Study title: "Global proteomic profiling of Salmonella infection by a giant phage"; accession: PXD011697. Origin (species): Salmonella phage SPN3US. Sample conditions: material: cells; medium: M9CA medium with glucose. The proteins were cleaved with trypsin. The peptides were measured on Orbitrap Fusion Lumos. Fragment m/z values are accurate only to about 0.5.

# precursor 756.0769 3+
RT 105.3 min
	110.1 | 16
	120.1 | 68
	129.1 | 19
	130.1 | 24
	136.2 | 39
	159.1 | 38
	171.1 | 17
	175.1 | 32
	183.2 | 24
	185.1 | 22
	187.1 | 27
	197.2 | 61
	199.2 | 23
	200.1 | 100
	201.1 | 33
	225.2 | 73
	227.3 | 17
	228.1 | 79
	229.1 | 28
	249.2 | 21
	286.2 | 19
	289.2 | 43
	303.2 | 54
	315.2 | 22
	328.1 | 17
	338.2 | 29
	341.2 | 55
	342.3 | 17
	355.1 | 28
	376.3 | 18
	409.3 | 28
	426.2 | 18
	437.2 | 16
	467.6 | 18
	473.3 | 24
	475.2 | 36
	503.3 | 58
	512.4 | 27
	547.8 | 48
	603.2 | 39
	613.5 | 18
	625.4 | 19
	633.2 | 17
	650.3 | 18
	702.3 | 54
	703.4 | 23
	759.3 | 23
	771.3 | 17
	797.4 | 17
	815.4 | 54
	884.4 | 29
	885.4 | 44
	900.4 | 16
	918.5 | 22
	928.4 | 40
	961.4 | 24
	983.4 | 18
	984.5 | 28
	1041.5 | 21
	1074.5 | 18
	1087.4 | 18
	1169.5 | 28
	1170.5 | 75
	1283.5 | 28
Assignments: [(175.1, "y1"), (197.2, "a2"), (225.2, "b2"), (286.2, "y2-NH3"), (303.2, "y2"), (338.2, "b3"), (409.3, "b4"), (475.2, "y4"), (503.3, "b10-H2O++"), (512.4, "b10++"), (547.8, "b11++"), (603.2, "y5"), (613.5, "b12++ or y11-H2O++"), (625.4, "b6"), (702.3, "y6"), (703.4, "y6 isotope"), (797.4, "y7-H2O"), (815.4, "y7"), (928.4, "y8"), (1041.5, "y9")]
Shortlist:
#1 [+26.0157]-VVIATDEPTAAMLLLVQGDQR (confidence 0.80)